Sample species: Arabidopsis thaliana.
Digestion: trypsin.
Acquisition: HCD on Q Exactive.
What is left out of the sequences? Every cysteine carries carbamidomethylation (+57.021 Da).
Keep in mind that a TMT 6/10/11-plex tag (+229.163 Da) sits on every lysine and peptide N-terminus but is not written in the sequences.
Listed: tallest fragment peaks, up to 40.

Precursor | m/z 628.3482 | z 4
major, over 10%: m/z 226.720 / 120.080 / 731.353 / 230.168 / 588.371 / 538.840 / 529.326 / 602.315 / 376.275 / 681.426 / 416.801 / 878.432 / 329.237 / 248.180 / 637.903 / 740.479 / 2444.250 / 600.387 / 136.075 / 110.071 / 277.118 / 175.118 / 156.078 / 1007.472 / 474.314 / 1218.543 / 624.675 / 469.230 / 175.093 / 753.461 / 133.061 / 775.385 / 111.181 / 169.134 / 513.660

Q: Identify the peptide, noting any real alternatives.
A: EGWEFEAASVVEDVKK (confident)

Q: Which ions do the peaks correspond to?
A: 120.08 imm(F) | 731.35 b4 | 230.17 cleaved tag | 588.37 y6(2+) | 538.84 y5(2+) | 602.32 b3 | 376.28 y1 | 681.43 y8(2+) | 416.80 y3(2+) | 878.43 b5 | 637.90 y7(2+) | 277.12 int. EF | 1007.47 b6 | 474.31 y4(2+) | 1218.54 b9-H2O

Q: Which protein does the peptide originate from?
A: Trans-cinnamate 4-monooxygenase (CYP73A5, P92994), residues 148 to 163; it is shared, with other genes numbering 3.

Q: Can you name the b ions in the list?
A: b3, b4, b5 and b6.

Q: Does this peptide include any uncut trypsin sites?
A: The peptide has 1, after K15.

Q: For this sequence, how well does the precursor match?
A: The calculated m/z is 628.3491, so the error is -1.4 ppm.